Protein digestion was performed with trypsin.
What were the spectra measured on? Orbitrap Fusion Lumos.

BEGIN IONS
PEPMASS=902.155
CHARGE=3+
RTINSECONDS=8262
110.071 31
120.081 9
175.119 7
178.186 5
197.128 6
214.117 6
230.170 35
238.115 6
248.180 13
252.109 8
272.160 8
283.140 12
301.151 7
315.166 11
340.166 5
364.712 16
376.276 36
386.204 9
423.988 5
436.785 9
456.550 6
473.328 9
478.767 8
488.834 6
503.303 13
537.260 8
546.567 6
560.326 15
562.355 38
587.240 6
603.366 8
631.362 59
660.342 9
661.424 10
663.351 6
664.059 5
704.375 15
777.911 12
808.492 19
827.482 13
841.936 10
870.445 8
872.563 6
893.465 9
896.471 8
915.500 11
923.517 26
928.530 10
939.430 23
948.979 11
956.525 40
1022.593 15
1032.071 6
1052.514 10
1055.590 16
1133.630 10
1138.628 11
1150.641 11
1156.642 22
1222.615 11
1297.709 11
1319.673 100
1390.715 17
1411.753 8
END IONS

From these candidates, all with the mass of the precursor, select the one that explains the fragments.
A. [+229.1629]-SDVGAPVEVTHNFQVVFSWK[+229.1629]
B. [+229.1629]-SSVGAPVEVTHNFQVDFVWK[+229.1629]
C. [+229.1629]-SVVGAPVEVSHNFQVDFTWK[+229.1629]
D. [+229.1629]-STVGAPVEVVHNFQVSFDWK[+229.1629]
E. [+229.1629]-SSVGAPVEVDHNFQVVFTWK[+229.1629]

Result: B, [+229.1629]-SSVGAPVEVTHNFQVDFVWK[+229.1629].

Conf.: 99%
Peak labels:
631.36	b5
956.53	b8
562.36	y2
376.28	y1
230.17	tag ion
110.07	H immonium
923.52	y5
1156.64	b10
808.49	y4
1390.72	b12-NH3
1055.59	b9
704.38	b12^2+
560.33	b4
1022.59	y6
827.48	b7
503.30	b3
777.91	b13^2+
315.17	int. SVGA
1150.64	y7
1297.71	y8
948.98	b16^2+
1138.63	b10-H2O
928.53	a8
841.94	b14^2+
661.42	y3
1133.63	y7-NH3
120.08	F immonium
252.11	int. HN
603.37	a5
896.47	parent-NH3^3+
1411.75	y9
197.13	int. PV
663.35	int. PVEVTH